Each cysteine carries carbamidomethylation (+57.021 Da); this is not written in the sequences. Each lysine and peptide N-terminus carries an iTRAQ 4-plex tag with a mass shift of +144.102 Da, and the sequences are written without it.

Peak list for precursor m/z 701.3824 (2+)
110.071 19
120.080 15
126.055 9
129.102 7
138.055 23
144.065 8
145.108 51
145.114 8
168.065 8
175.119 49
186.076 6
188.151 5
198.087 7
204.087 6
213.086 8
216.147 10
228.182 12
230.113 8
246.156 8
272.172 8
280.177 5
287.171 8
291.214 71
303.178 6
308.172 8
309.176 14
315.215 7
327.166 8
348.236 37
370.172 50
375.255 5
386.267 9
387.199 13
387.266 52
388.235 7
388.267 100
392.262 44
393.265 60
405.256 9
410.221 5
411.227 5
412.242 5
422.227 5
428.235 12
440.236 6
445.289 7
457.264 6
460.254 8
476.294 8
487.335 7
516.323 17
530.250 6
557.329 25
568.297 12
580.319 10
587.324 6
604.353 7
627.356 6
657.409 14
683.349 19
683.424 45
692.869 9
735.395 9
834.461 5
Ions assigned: imm H 110.071, cleaved tag 145.108, y1 291.214, b2 303.178, y2-17 388.235, y2 405.256, a3 412.242, b3-18 422.227, b3 440.236, y3 476.294, b4 568.297, y4-17 587.324, y4 604.353, precursor-17^2 692.869, y5 735.395, y6 834.461
Proposed sequence: GTHQVMQANK
Confidence: probable, 90%
Theoretical neutral mass: 1400.7438 Da
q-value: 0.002
Protein's organism: Mus musculus
Precursor neutral mass: 1400.750 Da

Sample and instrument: The specimen is from Mus musculus. Experimental condition: material: sperm; itraq mix: Cmtm4 knockout and wild type. Proteins were digested with trypsin. Source instrument: Q Exactive.